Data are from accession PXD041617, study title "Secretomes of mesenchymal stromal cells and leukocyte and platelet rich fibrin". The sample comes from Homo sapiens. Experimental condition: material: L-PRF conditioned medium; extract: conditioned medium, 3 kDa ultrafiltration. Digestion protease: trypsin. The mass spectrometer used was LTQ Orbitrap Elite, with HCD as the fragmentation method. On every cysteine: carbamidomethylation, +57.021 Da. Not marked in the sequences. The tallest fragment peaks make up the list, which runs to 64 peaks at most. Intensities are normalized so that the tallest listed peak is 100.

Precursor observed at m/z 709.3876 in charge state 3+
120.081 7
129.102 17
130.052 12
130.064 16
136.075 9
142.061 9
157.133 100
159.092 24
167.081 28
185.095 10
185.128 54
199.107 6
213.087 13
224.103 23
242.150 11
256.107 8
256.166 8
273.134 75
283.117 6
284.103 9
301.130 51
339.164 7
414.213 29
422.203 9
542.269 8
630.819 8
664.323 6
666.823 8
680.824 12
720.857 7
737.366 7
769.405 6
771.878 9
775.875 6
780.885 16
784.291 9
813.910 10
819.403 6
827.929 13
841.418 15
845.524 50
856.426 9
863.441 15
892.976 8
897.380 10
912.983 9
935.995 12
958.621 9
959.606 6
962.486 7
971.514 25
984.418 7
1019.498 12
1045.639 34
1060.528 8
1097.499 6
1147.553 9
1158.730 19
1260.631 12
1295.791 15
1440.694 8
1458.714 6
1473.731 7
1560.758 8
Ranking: {"ALASECAQHLSLPLRYVVV": "probable"}
Modifications: only the fixed ones
Calculated mass: 2125.1354 Da
Error: +2.6 ppm
Matched intensity: 33%
Bonds covered: 6 of 18
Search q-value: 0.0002
Source protein: Peptidoglycan recognition protein 1 (PGLYRP1, O75594)
Position in protein: 41-59
Taxon: Homo sapiens
Observed mass: 2125.141 Da
Stretches of unproven order: A1-L2, S4-Q8, S11-L12, P13-V19
What each peak is: 136.075 imm Y | 157.133 a2 | 185.128 b2 | 256.166 b3 | 845.524 y7 | 935.995 y16++ | 971.514 y17++ | 1045.639 y9 | 1158.730 y10 | 1295.791 y11